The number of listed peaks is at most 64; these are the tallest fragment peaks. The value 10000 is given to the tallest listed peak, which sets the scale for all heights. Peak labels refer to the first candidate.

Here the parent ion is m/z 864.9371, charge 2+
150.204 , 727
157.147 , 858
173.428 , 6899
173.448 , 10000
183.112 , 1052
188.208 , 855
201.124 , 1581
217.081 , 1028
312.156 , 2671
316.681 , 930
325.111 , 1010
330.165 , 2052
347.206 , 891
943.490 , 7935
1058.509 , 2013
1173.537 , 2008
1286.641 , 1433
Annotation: y(8) at 943.490, y(9) at 1058.509, y(10) at 1173.537, y(11) at 1286.641, b(2) at 201.124, b(3) at 330.165, b(2)-H2O at 183.112, b(3)-H2O at 312.156, internal-SE at 217.081
Peptide call: ISELLDDPSIIDENR (prob. 90%)
PTMs: none | Formula: C73H121N19O29 | Mass error: +1.1 ppm | Intensity explained: 50% | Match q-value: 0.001 | From protein: Probable endoribonuclease YicC (CD630_25890, Q182S9) | Observed mass: 1727.860 Da

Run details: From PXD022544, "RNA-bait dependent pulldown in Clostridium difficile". The sample was obtained from Clostridioides difficile 630. Sample details: strain: 630; material: cell lysate; extract: RNA-bait pull-down eluate (streptavidin beads). Enzyme used for proteolysis: trypsin. These are HCD spectra acquired on Orbitrap Fusion.